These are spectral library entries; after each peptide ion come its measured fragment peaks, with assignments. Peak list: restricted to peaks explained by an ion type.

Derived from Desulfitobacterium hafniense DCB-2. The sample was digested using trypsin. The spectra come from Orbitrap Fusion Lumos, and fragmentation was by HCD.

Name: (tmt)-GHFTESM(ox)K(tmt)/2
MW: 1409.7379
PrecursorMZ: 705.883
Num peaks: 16
230.172 30 intact tag
259.199 5 a(1)
287.194 8 b(1)
376.282 6 y(1)
396.260 22 a(2)
424.255 16 b(2)
459.315 5 y(2)-CH4SO
543.331 9 a(3)
546.350 10 y(3)-CH4SO
571.325 7 b(3)
672.374 6 b(4)
673.884 100 precursor-CH4SO 2+
776.442 16 y(5)-CH4SO
801.410 6 b(5)
888.446 6 b(6)
923.513 14 y(6)-CH4SO
Match confidence: almost certain, 99%

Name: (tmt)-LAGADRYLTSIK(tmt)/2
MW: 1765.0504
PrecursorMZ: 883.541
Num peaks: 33
230.172 100 intact tag
315.262 19 a(1)
343.258 27 b(1)
376.279 40 y(1)
414.296 22 b(2)
471.318 8 b(3)
489.364 13 y(2)
514.356 6 a(4)
542.354 4 b(4)
555.353 21 y(7) 2+
576.396 17 y(3)
657.382 33 b(5)
677.444 14 y(4)
790.529 11 y(5)
796.459 20 b(6)-NH3
813.485 9 b(6)
874.535 7 precursor-H2O 2+
875.027 55 precursor-NH3 2+
948.550 6 a(7)
953.591 14 y(6)
959.522 18 b(7)-NH3
976.546 5 b(7)
1061.636 7 a(8)
1072.608 14 b(8)-NH3
1089.631 4 b(8)
1092.666 5 y(7)-NH3
1109.694 18 y(7)
1173.656 7 b(9)-NH3
1260.686 5 b(10)-NH3
1335.760 7 y(10)-NH3
1352.794 5 y(10)
1373.764 5 b(11)-NH3
1423.819 16 y(11)
Match confidence: almost certain, 99%

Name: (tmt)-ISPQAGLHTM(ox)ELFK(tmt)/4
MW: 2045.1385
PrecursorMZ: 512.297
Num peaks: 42
102.056 3 E immonium
110.072 40 H immonium
120.082 26 F immonium
167.083 8 int. SP-H2O
185.094 5 int. SP
221.105 3 int. HT-H2O
226.121 8 int. PQ
230.172 34 intact tag
239.116 8 int. HT
251.152 3 int. LH
262.178 3 y(2) 2+
308.174 4 int. GLH
315.262 12 a(1)
343.257 28 b(1)
376.279 65 y(1)
379.212 5 int. AGLH
402.295 9 a(2)
412.279 16 b(2)-H2O
430.290 100 b(2)
515.196 3 int. HTM(ox)E
517.307 10 b(8) 2+
523.349 88 y(2)
558.826 5 b(9)-H2O 2+
567.832 8 b(9) 2+
575.814 5 y(7) 2+
627.408 3 a(4)
636.433 9 y(3)
641.349 7 b(10) 2+
655.402 10 b(4)
696.386 4 y(10) 2+
705.871 13 b(11) 2+
726.441 3 b(5)
747.465 3 y(4)-H2O
765.477 7 y(4)
783.462 12 b(6)
848.514 9 y(5)-CH4SO
868.551 4 a(7)
879.520 3 b(7)-NH3
896.546 16 b(7)
912.511 3 y(5)
949.561 15 y(6)-CH4SO
1013.561 3 y(6)
Match confidence: almost certain, 99%

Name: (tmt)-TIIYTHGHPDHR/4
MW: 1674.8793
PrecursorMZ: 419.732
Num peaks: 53
110.073 41 H immonium
136.077 47 Y immonium
157.110 2 y(1)-H2O
158.094 3 y(1)-NH3
167.095 15 int. HG-CO
175.121 28 y(1)
185.094 2 int. PD-CO
195.090 27 int. HG
211.122 2 int. TH-CO
213.090 2 int. PD
221.106 3 int. TH-H2O
230.173 11 intact tag
235.122 3 int. HP
239.117 12 int. TH
253.096 3 int. DH
253.630 2 y(4)-H2O 2+
262.636 8 y(4) 2+
278.128 4 int. THG-H2O
294.171 7 y(2)-H2O
295.155 6 y(2)-NH3
296.139 5 int. THG
303.227 12 a(1)
312.182 100 y(2)
331.166 2 y(5) 2+
331.223 61 b(1)
332.151 3 int. HGH
350.151 7 int. HPD
359.677 1 y(6) 2+
384.172 2 int. YTH-H2O
402.183 2 int. YTH
407.173 4 int. GHPD
409.200 1 y(3)-H2O
410.184 2 y(3)-NH3
416.313 20 a(2)
426.298 7 b(2)-H2O
427.210 8 y(3)
433.200 3 int. THGH
444.308 74 b(2)
459.205 2 int. YTHG
478.732 2 y(8) 2+
506.254 2 y(4)-H2O
507.238 4 y(4)-NH3
524.264 21 y(4)
529.399 6 a(3)
557.394 27 b(3)
661.325 7 y(5)
692.464 2 a(4)
700.336 2 y(6)-H2O
718.347 19 y(6)
720.459 6 b(4)
803.497 2 b(5)-H2O
821.508 4 b(5)
855.407 2 y(7)
Match confidence: almost certain, 99%

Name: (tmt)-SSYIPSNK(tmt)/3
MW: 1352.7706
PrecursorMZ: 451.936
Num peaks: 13
136.077 7 Y immonium
230.172 100 intact tag
289.210 27 a(1)
317.205 41 b(1)
376.243 6 a(2)
404.238 26 b(2)
490.324 11 y(2)
539.308 24 a(3)
549.291 4 b(3)-H2O
567.303 32 b(3)
577.356 22 y(3)
674.410 12 y(4)
680.388 5 b(4)
Match confidence: almost certain, 98%